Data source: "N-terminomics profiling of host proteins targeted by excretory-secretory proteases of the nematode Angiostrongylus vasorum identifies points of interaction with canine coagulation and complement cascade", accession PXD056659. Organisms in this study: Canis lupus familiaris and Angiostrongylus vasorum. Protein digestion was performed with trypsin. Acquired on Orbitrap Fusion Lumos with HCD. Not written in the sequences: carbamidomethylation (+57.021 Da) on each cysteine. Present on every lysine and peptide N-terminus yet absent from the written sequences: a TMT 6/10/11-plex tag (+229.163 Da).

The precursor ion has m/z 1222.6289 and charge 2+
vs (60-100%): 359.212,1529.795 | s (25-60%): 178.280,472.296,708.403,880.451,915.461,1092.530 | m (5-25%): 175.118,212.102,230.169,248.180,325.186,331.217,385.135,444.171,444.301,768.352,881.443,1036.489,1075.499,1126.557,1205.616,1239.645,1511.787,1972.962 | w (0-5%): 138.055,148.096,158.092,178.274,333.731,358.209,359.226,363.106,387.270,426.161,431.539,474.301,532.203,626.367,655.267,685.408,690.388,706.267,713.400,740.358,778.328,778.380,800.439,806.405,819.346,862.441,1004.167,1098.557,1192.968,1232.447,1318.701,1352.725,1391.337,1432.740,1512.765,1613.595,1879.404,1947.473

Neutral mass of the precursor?
From (m/z − 1.00728) × 2 we get 2443.243 Da.

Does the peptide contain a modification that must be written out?
No, none.

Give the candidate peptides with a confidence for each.
EIPGSSDPNIIPDGDFSSLVR
Posterior probability: 0.99
Not ruled out: -

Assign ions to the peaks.
175.12 -> y1 | 387.27 -> y3 | 474.30 -> y4 | 708.40 -> y6 | 880.45 -> y8 | 1092.53 -> y10 | 1205.62 -> y11 | 1318.70 -> y12 | 1432.74 -> y13 | 1529.80 -> y14 | 1972.96 -> y19 | 359.21 -> b1 | 472.30 -> b2 | 626.37 -> b4 | 713.40 -> b5 | 800.44 -> b6 | 915.46 -> b7 | 1126.56 -> b9 | 1239.65 -> b10 | 1352.73 -> b11 | 158.09 -> y1-NH3 | 690.39 -> y6-H2O | 806.41 -> y7-NH3 | 862.44 -> y8-H2O | 1075.50 -> y10-NH3 | 1511.79 -> y14-H2O | 1512.77 -> y14-NH3 | 331.22 -> a1 | 444.30 -> a2 | 685.41 -> a5 | 1098.56 -> a9 | 212.10 -> int. PN | 325.19 -> int. PNI | 385.14 -> int. PDGD | 444.17 -> int. PGSSD | 532.20 -> int. PDGDF | 230.17 -> tag ion

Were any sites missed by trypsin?
Missed sites: 0.

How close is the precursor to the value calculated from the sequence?
Since the calculated m/z is 1222.6290, the error works out to -0.1 ppm.

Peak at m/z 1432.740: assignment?
The peak at m/z 1432.740 is y13: the last 13 residues (NIIPDGDFSSLVR), charge 1+.

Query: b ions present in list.
b1, b2, b4, b5, b6, b7, b9, b10 and b11.